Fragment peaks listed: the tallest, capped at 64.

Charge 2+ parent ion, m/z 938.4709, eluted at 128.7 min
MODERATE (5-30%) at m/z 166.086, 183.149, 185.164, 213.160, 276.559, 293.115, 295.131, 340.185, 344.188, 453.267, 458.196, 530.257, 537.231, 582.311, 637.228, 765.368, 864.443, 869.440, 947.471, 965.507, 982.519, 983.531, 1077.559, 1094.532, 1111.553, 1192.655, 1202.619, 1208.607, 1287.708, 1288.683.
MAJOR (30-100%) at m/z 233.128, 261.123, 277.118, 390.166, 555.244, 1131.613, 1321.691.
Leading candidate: TNGKEPELLEPIPYEF
Chance of being right: 99%
Modified residues: none; Molecular formula: C87H130N18O28; Monoisotopic mass: 1874.9302 Da; Mass error: -1.6 ppm; Explained intensity: 75%; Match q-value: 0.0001; Measured neutral mass: 1874.927 Da; Cleavage: one end was not made by the enzyme; Residues the ladder does not order: T1-E5, P6-L8
Peak assignments:
- 166.086: y1
- 233.128: int PY-CO
- 261.123: int PY
- 277.118: y2-H2O
- 293.115: int YE
- 295.131: y2
- 340.185: int PEL
- 390.166: int PYE
- 453.267: int PELL
- 458.196: y3
- 530.257: b5
- 537.231: y4-H2O
- 555.244: y4
- 582.311: int PELLE
- 765.368: y6
- 869.440: b8
- 965.507: b9-NH3
- 982.519: b9
- 983.531: b9+i
- 1094.532: b10-NH3
- 1111.553: b10
- 1208.607: b11
- 1321.691: b12

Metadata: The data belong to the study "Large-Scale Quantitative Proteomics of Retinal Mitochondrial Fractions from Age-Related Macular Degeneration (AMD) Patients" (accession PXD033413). Sample organism: Homo sapiens. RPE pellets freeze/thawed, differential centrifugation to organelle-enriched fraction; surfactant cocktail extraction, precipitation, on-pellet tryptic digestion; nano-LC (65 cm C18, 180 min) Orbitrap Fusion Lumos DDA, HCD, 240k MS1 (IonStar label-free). The sample: material: retinal pigment epithelium, organelle-enriched fraction; clinical group: no AMD (Minnesota Grading System stage 1). For digestion, trypsin was used. Instrument of acquisition: Orbitrap Fusion Lumos.